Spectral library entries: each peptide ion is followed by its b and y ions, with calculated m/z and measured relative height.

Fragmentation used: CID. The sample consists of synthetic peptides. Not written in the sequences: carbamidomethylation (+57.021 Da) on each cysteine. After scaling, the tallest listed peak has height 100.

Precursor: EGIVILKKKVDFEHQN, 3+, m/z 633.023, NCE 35
> 199.593 4 y3++
> 261.119 10 y2
> 300.155 6 b3
> 377.247 2 b7++
> 398.178 6 y3
> 399.224 6 b4
> 505.342 10 b9++
> 508.743 10 y8++
> 512.308 4 b5
> 527.221 14 y4
> 554.876 12 b10++
> 572.791 16 y9++
> 612.390 41 b11++
> 625.392 10 b6
> 674.289 35 y5
> 685.924 20 b12++
> 693.380 51 y11++
> 750.445 86 b13++
> 753.487 2 b7
> 789.316 20 y6
> 799.457 96 y13++
> 818.975 100 b14++
> 855.999 12 y14++
> 881.582 6 b8
> 883.004 18 b15++
> 884.509 90 y15++
> 888.385 18 y7
> 1016.480 6 y8
> 1144.575 2 y9

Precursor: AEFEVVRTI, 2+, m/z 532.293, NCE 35
> 201.087 24 b2
> 233.150 34 y2
> 348.155 17 b3
> 389.251 74 y3
> 416.222 10 b7++
> 432.253 82 y7++
> 466.745 32 b8++
> 477.198 27 b4
> 488.319 100 y4
> 496.774 3 y8++
> 576.266 54 b5
> 587.388 46 y5
> 675.335 47 b6
> 716.430 32 y6
> 831.436 63 b7
> 863.499 59 y7
> 932.484 20 b8

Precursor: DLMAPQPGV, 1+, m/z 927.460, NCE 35
> 272.160 10 y3
> 360.159 10 b3
> 400.219 1 y4
> 431.196 27 b4
> 497.272 100 y5
> 528.249 2 b5
> 568.309 28 y6
> 656.307 61 b6
> 699.349 9 y7
> 753.360 4 b7
> 810.381 11 b8
> 812.433 1 y8

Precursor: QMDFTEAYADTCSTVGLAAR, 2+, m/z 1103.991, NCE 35
> 317.193 3 y3
> 375.133 3 b3
> 430.277 4 y4
> 487.299 34 y5
> 518.266 2 y10++
> 522.202 2 b4
> 575.780 2 y11++
> 586.367 12 y6
> 611.298 5 y12++
> 623.249 4 b5
> 687.415 13 y7
> 692.830 2 y13++
> 728.348 3 y14++
> 752.292 6 b6
> 774.447 26 y8
> 792.870 3 y15++
> 823.329 11 b7
> 843.394 4 y16++
> 916.928 6 y17++
> 934.477 32 y9
> 974.441 7 y18++
> 986.392 18 b8
> 1035.525 44 y10
> 1039.962 34 y19++
> 1057.430 25 b9
> 1150.552 70 y11
> 1172.456 11 b10
> 1221.589 100 y12
> 1273.504 8 b11
> 1384.653 68 y13
> 1433.535 6 b12
> 1455.690 40 y14
> 1520.567 2 b13
> 1584.732 18 y15
> 1621.615 2 b14
> 1685.780 18 y16
> 1720.683 10 b15
> 1777.704 1 b16
> 1832.848 4 y17
> 1890.788 8 b17
> 1947.875 5 y18
> 1961.826 2 b18

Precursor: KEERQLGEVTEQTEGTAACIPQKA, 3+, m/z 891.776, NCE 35
> 443.261 26 y4
> 485.751 1 b8++
> 535.285 3 b9++
> 543.289 4 b4
> 556.345 4 y5
> 585.809 2 b10++
> 650.331 6 b11++
> 671.347 2 b5
> 714.360 11 b12++
> 716.376 7 y6
> 752.359 1 y14++
> 764.884 12 b13++
> 784.431 5 b6
> 787.413 12 y7
> 802.883 4 y15++
> 829.405 26 b14++
> 841.453 2 b7
> 852.417 2 y16++
> 857.916 5 b15++
> 858.450 14 y8
> 908.440 5 b16++
> 943.958 15 b17++
> 945.449 4 y18++
> 959.498 5 y9
> 970.495 6 b8
> 979.477 11 b18++
> 1016.519 17 y10
> 1059.492 13 b19++
> 1069.564 5 b9
> 1116.034 100 b20++
> 1144.071 3 y21++
> 1145.562 9 y11
> 1164.560 2 b21++
> 1170.611 2 b10
> 1208.592 5 y22++
> 1228.590 15 b22++
> 1246.610 7 y12
> 1273.114 3 y23++
> 1299.654 3 b11
> 1374.668 2 y13
> 1604.758 1 y15

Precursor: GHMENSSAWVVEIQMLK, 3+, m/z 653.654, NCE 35
> 260.197 7 y2
> 328.626 2 b6++
> 372.142 1 b7++
> 381.215 2 y6++
> 391.237 27 y3
> 407.661 2 b8++
> 430.749 18 y7++
> 455.171 3 b4
> 480.283 11 y8++
> 500.701 39 b9++
> 519.296 27 y4
> 550.235 94 b10++
> 569.214 7 b5
> 573.323 30 y9++
> 599.769 32 b11++
> 608.842 9 y10++
> 632.380 45 y5
> 664.290 11 b12++
> 695.874 1 y12++
> 720.832 35 b13++
> 743.278 5 b7
> 752.895 2 y13++
> 761.423 50 y6
> 784.862 44 b14++
> 814.315 26 b8
> 817.416 3 y14++
> 850.382 30 b15++
> 860.491 95 y7
> 882.937 1 y15++
> 906.924 100 b16++
> 959.559 24 y8
> 1000.394 21 b9
> 1099.463 13 b10
> 1145.639 5 y9
> 1198.531 1 b11

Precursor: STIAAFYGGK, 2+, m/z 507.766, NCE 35
> 189.087 18 b2
> 204.134 2 y2
> 261.156 10 y3
> 302.171 15 b3
> 373.208 34 b4
> 413.727 46 y8++
> 424.219 14 y4
> 444.245 16 b5
> 464.250 2 y9++
> 571.287 41 y5
> 591.314 8 b6
> 642.325 71 y6
> 713.362 100 y7
> 754.377 9 b7
> 811.398 2 b8
> 826.446 72 y8
> 868.420 2 b9

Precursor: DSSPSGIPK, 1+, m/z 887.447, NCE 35
> 357.250 11 y3
> 414.271 14 y4
> 501.303 4 y5
> 531.205 17 b6
> 598.356 68 y6
> 644.289 87 b7
> 685.388 14 y7
> 741.341 3 b8
> 772.420 100 y8

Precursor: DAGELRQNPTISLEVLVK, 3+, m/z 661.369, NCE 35
> 246.181 4 y2
> 359.265 4 y3
> 373.135 6 b4
> 442.715 9 b8++
> 450.792 5 y8++
> 458.334 8 y4
> 486.219 4 b5
> 491.241 7 b9++
> 541.765 50 b10++
> 549.842 36 y10++
> 587.376 23 y5
> 598.307 39 b11++
> 606.864 4 y11++
> 642.321 22 b6
> 698.365 5 b13++
> 700.460 17 y6
> 748.943 15 y13++
> 762.886 8 b14++
> 770.379 6 b7
> 787.492 100 y7
> 805.485 37 y14++
> 812.420 5 b15++
> 868.963 18 b16++
> 870.007 8 y15++
> 884.422 26 b8
> 898.517 37 y16++
> 900.576 44 y8
> 918.497 15 b17++
> 1001.624 6 y9
> 1082.522 4 b10
> 1098.677 11 y10
> 1195.607 2 b11

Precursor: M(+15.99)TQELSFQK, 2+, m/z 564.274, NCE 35
> 249.090 26 b2
> 275.171 11 y2
> 377.149 11 b3
> 422.240 32 y3
> 506.192 21 b4
> 509.272 100 y4
> 619.276 32 b5
> 622.356 37 y5
> 706.308 11 b6
> 751.398 47 y6
> 879.457 58 y7
> 981.435 16 b8

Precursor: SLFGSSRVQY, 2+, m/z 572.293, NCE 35
> 182.081 10 y1
> 201.123 13 b2
> 310.140 14 y2
> 348.192 12 b3
> 368.193 1 b7++
> 405.213 5 b4
> 409.208 11 y3
> 417.727 3 b8++
> 472.235 100 y8++
> 481.756 89 b9++
> 492.245 6 b5
> 528.777 2 y9++
> 565.309 6 y4
> 579.277 1 b6
> 652.341 16 y5
> 735.378 18 b7
> 739.373 13 y6
> 796.395 42 y7
> 834.447 42 b8
> 943.463 35 y8
> 962.505 28 b9